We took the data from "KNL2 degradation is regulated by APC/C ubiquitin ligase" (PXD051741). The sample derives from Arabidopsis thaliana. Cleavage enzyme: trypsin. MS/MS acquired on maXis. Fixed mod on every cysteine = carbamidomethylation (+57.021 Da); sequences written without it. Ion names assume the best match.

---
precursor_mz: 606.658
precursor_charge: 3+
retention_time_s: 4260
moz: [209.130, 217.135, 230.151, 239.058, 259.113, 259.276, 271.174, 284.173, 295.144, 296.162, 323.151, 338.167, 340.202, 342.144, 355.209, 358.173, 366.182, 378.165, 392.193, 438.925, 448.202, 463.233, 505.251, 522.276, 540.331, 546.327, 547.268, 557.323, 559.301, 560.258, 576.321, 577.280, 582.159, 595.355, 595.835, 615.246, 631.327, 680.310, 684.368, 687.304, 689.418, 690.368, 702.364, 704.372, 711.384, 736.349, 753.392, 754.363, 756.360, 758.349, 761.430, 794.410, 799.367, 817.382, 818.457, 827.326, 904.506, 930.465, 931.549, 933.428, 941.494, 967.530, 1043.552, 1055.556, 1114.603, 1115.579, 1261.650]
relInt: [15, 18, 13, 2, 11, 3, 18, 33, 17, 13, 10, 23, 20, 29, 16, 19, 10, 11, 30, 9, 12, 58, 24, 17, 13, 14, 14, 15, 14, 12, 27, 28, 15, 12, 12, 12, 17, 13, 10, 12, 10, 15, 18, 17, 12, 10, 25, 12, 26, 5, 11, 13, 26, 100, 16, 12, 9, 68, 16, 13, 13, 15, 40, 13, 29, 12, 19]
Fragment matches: 284.173 is y2, 355.209 is y3, 631.327 is y5, 702.364 is y6, 817.382 is y7, 930.465 is y8, 1043.552 is y9, 522.276 is y9^2+, 1114.603 is y10, 1261.650 is y11, 753.392 is y13^2+, 704.372 is b6, 799.367 is y7-H2O, 296.162 is b3-NH3, 366.182 is int. FFA, 463.233 is int. PFFA, 576.321 is int. PFFAL
Likeliest peptide: VVNPFFALLDAEFAHK (99%)
Modifications: none
Calculated monoisotopic mass: 1816.9512 Da
Share of listed intensity explained: 43%
Order not fixed by the main ion series: V1-N3, P4-F5, E12-F13, H15-K16